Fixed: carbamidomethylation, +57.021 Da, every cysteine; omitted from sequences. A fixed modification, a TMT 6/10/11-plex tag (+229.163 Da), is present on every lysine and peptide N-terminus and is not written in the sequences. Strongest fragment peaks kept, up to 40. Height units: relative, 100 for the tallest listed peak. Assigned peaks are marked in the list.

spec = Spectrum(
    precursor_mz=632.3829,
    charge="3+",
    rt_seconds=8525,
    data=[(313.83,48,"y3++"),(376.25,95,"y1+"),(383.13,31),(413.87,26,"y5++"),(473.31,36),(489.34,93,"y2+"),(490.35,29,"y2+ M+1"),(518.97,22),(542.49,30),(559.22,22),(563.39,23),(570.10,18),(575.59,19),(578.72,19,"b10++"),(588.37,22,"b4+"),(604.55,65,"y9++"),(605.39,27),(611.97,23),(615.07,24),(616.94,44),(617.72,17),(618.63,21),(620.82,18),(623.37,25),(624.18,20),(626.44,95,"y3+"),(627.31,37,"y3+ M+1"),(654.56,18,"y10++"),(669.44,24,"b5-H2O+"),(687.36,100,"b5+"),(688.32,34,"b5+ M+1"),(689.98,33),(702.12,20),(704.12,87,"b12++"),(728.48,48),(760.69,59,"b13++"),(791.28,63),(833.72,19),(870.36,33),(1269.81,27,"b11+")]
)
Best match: AVSTVPVADSLHLK
Confidence: 0.90
Next best: none found
Mods: only the fixed ones; Chemical formula: C80[13C]8H149N19[15N]2O24; Calculated mass: 1894.1293 Da; Precursor error: -1.3 ppm; Bonds covered: 7 of 13; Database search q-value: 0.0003; Protein match: N(G),N(G)-dimethylarginine dimethylaminohydrolase 1 (Ddah1, O08557); Position in protein: 162-175; Neutral mass: 1894.127 Da; Peptide ends: one end was not made by the enzyme; Order taken from the database: A1-T4, P6-D9

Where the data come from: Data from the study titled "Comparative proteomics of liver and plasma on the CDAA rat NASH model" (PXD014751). Biological source: Rattus norvegicus. Experimental condition: strain: Han Wistar (RjHan:WI); time: 12 weeks on diet; diet: CDAA and CSAA animals mixed in one TMT plex. Protease used: trypsin. Peptides were fragmented with CID and the spectra were recorded on Orbitrap Fusion Lumos. Low-resolution MS/MS; allow 0.5 m/z on fragment masses.